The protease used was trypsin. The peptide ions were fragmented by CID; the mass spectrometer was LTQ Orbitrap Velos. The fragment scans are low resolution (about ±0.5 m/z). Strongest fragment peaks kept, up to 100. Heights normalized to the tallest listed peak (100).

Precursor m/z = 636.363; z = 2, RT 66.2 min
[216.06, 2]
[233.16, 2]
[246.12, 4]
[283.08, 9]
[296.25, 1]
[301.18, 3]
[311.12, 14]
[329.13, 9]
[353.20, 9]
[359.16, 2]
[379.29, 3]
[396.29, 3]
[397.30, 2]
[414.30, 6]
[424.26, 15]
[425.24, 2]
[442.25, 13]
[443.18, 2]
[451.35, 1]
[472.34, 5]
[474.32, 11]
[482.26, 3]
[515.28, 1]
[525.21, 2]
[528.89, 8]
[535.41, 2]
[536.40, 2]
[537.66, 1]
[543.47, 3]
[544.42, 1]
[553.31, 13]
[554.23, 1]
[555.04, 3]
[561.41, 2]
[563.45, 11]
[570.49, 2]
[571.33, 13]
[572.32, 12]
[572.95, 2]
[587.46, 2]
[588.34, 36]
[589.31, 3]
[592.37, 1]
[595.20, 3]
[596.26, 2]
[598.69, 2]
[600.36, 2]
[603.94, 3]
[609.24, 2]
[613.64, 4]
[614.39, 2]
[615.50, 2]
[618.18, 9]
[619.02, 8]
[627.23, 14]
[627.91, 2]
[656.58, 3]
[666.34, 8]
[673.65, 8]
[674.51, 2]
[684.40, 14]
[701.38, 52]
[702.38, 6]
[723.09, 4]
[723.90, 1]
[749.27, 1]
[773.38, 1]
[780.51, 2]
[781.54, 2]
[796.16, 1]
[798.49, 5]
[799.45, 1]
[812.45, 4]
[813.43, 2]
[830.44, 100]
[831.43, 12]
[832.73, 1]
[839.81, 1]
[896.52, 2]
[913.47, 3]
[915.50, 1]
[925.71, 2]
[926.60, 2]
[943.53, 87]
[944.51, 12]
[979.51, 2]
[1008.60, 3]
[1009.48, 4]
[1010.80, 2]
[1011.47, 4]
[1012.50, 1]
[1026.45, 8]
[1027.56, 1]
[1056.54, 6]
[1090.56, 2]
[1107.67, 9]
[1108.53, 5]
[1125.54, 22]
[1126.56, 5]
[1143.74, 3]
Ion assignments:
246.12: y2
359.16: y3
474.32: y4
588.34: y5
701.38: y6
830.44: y7
943.53: y8
472.34: y8^2+
1056.54: y9
528.89: y9^2+
1143.74: y10
216.06: b3
329.13: b4
442.25: b5
571.33: b6
684.40: b7
798.49: b8
913.47: b9
1026.45: b10
1125.54: b11
812.45: y7-H2O
563.45: y10-H2O^2+
311.12: b4-H2O
424.26: b5-H2O
553.31: b6-H2O
666.34: b7-H2O
1008.60: b10-H2O
1009.48: b10-NH3
1107.67: b11-H2O
301.18: a4
414.30: a5
627.23: p-H2O^2+
443.18: b5 iso1
554.23: b6-H2O iso1
589.31: y5 iso1
702.38: y6 iso1
799.45: b8 iso1
831.43: y7 iso1
944.51: y8 iso1
1027.56: b10 iso1
Best match: GASILELNDLVK, probability 99%
Modified residues: none
Elemental formula: C56H98N14O19
Bond coverage: 10 of 11
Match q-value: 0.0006
Measured neutral mass: 1270.711 Da